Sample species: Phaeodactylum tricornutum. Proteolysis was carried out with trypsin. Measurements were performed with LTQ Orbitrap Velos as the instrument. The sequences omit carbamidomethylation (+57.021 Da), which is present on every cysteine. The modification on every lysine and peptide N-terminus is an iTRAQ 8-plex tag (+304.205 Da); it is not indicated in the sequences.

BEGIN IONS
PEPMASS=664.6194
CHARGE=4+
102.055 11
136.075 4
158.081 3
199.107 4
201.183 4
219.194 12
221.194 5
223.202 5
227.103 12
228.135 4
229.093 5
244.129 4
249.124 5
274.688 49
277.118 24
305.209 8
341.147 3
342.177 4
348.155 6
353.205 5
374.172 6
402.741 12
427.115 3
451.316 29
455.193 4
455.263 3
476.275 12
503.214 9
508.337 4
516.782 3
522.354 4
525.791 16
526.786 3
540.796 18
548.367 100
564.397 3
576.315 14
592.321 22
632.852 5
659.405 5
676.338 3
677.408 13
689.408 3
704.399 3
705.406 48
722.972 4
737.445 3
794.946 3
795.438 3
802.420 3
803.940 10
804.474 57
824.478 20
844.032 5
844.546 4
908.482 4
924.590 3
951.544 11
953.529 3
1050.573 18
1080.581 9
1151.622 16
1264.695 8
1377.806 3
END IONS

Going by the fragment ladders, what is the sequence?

From precursor m/z 664.6194 and charge 4+, the neutral mass comes to 2654.448 Da.

y series (read from the C-terminus; start 19.018, water plus a proton):
y1 451.316: +432.298 = K(+304.21)
y2 548.367: +97.051 = P
y3 677.408: +129.041 = E
y4 824.478: +147.070 = F
y5 953.529: +129.051 = E
y6 1050.573: +97.044 = P
Remaining mass between the last y ion and MH+: 1604.88 = a gap, left open

b ladder, starting at 1.007 for a proton, read from the N-terminus:
b? 592.321: +591.314 = a gap that may be T + W, after taking off the terminal +304.21 (this step gives no order)
b? 705.406: +113.085 = L/I
b? 804.474: +99.068 = V
b? 951.544: +147.070 = F
b? 1080.581: +129.037 = E
b? 1151.622: +71.041 = A
b? 1264.695: +113.073 = L/I

The complement of y 1050.573 lies 341.20 from b 1264.695: a gap, left open

From these steps alone: [591.314 Da]LVFEAL[341.20 Da]PEFEPK. L = Leu or Ile.

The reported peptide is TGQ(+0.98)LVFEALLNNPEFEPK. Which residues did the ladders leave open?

591.314 = (+304.21)-TGQ(+0.98) (calculated 591.317)
341.20 = LNN (calculated 341.170)
Total: 2654.442 Da calculated, 2654.448 Da from the precursor.

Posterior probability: 0.95
Interpreted peaks: y2 548.367, b5 804.474, y2^2 274.688, b4 705.406, y1 451.316, internal FE 277.118, b3 592.321, y4 824.478, y6 1050.573, y6^2 525.791, b8 1151.622, y3 677.408, internal PE 227.103, Imm-E 102.055, b6 951.544, internal PEFE 503.214, b7 1080.581, whole tag 305.209, b9 1264.695, internal FEA 348.155, internal PEF 374.172, y3-18 659.405, internal NN 229.093, internal FE-28 249.124, internal LNN 342.177, internal LN 228.135, internal PE-28 199.107, internal NPE 341.147, internal LLNN 455.263, y6-18^2 516.782, y5 953.529